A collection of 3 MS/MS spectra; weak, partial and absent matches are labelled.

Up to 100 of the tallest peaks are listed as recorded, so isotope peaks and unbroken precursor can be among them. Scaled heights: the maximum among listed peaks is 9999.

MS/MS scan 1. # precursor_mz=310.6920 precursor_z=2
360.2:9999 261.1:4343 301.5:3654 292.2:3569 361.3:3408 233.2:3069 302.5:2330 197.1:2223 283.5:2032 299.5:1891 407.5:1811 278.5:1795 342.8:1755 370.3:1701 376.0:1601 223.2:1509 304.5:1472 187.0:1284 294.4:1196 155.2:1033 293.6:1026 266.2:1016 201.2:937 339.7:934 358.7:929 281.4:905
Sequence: no peptide assigned

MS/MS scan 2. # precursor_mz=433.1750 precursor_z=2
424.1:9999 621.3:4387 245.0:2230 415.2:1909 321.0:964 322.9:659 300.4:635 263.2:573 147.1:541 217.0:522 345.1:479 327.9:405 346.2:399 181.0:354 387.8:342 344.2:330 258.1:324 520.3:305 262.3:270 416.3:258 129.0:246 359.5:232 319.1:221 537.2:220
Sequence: no peptide assigned

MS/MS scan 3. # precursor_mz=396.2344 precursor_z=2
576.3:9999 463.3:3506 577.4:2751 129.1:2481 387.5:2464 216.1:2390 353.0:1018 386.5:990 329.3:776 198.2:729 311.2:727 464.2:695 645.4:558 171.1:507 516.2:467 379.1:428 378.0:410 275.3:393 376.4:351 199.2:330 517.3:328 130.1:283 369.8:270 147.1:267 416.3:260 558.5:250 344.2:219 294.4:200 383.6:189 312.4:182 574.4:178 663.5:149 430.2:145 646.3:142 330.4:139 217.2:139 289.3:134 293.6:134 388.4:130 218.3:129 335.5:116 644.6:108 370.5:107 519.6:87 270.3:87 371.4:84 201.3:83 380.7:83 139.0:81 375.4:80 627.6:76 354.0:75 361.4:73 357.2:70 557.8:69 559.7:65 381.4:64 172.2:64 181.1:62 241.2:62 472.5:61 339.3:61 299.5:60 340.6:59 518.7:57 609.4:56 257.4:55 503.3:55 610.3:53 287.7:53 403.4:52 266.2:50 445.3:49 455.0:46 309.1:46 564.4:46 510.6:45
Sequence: SKLSSAAK - very high, 99%
PTMs: none
Theoretical neutral mass: 790.4549 Da
Mass error: -0.8 ppm
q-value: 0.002
Protein's organism: Oryza sativa
Residues the ladder does not order: S5-A7
Ion assignments: 129.1: y1-H2O, 147.1: y1, 198.2: b2-H2O, 216.1: b2, 311.2: b3-H2O, 329.3: b3, 353.0: y7²⁺, 376.4: y4, 387.5: precursor-H2O²⁺, 416.3: b4, 463.3: y5, 464.2: y5+i, 576.3: y6, 577.4: y6+i, 645.4: b7, 646.3: b7+i

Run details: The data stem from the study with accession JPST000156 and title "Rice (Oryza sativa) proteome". Taxonomy: Oryza sativa. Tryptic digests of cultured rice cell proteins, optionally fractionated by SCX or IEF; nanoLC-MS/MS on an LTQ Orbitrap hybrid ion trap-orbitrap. Enzymatic digestion was performed using trypsin. For these measurements the instrument was LTQ Orbitrap. Expect fragment mass errors of up to 0.5 m/z.